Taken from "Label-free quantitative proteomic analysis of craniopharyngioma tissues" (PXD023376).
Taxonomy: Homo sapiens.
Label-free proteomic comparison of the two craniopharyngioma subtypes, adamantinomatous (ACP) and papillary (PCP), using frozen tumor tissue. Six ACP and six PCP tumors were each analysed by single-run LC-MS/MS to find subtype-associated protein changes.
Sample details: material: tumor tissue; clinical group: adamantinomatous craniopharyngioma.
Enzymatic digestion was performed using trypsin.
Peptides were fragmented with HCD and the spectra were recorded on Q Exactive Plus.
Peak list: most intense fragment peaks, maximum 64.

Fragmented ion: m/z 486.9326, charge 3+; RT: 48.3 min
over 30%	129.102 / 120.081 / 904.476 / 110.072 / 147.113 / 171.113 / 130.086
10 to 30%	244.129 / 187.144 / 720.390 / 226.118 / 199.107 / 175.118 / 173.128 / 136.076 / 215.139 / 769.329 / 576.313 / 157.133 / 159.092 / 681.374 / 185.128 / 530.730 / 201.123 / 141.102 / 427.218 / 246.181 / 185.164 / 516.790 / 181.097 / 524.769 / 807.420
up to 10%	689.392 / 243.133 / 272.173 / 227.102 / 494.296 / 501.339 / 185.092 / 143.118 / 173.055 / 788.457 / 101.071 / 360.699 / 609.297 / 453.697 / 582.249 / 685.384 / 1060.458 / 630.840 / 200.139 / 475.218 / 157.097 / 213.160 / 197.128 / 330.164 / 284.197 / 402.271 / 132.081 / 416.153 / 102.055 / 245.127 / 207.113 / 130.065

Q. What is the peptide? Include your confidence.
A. PTLDKPSPETFVK
ID confidence: confident, 99%
Runners-up: n/a

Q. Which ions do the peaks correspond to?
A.
  102.055 E immonium
  120.081 F immonium
  129.102 y(1)-H2O
  130.086 y(1)-NH3
  147.113 y(1)
  171.113 a(2)
  181.097 b(2)-H2O
  197.128 y(3)(2+)
  199.107 b(2)
  246.181 y(2)
  284.197 a(3)
  330.164 int. TLD
  360.699 y(6)(2+)
  427.218 b(4)
  475.218 int. PETF
  494.296 y(4)
  516.790 y(9)(2+)
  524.769 b(10)-H2O(2+)
  630.840 y(11)(2+)
  681.374 y(12)(2+)
  720.390 y(6)
  807.420 y(7)
  904.476 y(8)

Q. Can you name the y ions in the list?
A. y1, y2, y3, y4, y6, y7, y8, y9, y11 and y12.

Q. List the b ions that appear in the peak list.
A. b2 and b4.

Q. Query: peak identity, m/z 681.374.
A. It is y(12)(2+) at m/z 681.374: the last 12 residues (TLDKPSPETFVK), charge 2+.

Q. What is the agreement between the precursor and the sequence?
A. We calculate m/z 486.9328, so the error is -0.4 ppm.